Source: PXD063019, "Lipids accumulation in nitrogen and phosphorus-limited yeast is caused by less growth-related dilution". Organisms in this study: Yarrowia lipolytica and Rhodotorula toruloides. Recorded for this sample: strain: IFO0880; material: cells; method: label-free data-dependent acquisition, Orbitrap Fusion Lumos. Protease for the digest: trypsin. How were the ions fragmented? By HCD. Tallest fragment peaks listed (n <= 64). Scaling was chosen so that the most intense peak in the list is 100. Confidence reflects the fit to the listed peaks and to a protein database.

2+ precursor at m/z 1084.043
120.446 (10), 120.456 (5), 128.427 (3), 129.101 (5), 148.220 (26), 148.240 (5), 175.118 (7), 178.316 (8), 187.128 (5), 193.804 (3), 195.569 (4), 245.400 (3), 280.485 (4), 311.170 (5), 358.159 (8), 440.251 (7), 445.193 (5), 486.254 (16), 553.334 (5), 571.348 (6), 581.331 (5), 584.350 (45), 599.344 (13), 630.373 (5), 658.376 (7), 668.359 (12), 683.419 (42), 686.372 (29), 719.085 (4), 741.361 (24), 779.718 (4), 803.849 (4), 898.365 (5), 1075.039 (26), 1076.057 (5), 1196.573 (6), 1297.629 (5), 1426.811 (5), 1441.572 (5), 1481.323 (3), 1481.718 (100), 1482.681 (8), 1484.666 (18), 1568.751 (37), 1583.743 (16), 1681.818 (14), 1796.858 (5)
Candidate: KLEDLSPSTHNM[+15.9949]DVPNVVR
How sure: secure
PTMs: oxidation on M12 | Formula: C91H151N27O32S | Intensity explained: 76% | Bonds covered: 9 of 18 | Precursor neutral mass: 2166.071 Da
Peak assignments:
120.446 10 ?
120.456 5 ?
128.427 3 ?
129.101 5 ?
148.220 26 ?
148.240 5 ?
175.118 7 y_1
178.316 8 ?
187.128 5 ?
193.804 3 ?
195.569 4 ?
245.400 3 ?
280.485 4 ?
311.170 5 int VPN
358.159 8 int LED
440.251 7 ?
445.193 5 int EDLS
486.254 16 b_4
553.334 5 ?
571.348 6 a_5
581.331 5 b_5-H2O
584.350 45 y_5
599.344 13 b_5
630.373 5 ?
658.376 7 a_6
668.359 12 b_6-H2O
683.419 42 y_6
686.372 29 b_6
719.085 4 ?
741.361 24 y_13^2
779.718 4 ?
803.849 4 ?
898.365 5 ?
1075.039 26 p-H2O^2
1076.057 5 ?
1196.573 6 y_10
1297.629 5 y_11
1426.811 5 ?
1441.572 5 ?
1481.323 3 ?
1481.718 100 y_13
1482.681 8 ?
1484.666 18 b_13
1568.751 37 y_14
1583.743 16 b_14
1681.818 14 y_15
1796.858 5 y_16